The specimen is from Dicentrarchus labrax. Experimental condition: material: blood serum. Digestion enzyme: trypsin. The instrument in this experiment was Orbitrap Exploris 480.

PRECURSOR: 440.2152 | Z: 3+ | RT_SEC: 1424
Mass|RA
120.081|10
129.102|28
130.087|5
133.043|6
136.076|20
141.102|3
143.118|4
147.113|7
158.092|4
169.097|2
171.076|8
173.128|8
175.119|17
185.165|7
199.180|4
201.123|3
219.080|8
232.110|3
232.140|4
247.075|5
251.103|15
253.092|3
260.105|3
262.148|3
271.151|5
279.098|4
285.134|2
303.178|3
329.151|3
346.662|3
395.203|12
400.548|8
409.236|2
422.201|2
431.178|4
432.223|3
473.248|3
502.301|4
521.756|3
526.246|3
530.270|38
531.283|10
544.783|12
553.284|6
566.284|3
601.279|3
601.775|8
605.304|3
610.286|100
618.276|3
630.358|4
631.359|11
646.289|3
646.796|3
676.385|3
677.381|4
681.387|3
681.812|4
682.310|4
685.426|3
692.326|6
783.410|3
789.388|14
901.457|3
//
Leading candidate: VC[Carbamidomethyl]NRPSYLN[Ammonia-loss]GR
Confidence: 70%
Other possibilities: something else, 30%
Observed mass: 1317.624 Da
Assignments:
y1 +R 175.119
y2 +G 232.140
y5 +YLN[Ammonia-loss] 605.304
y7 +PS 789.388
y8^2 +R 473.248
y9^2 +N 530.270
y10^2 +C[Carbamidomethyl] 610.286
b2 +VC[Carbamidomethyl] 260.105
y1-NH3 158.092
y9-NH3^2 521.756
y10-H2O^2 601.279
y10-NH3^2 601.775
a2 232.110
internal SY 251.103
internal NR 271.151
immonium C(cam) 133.043
immonium Y 136.076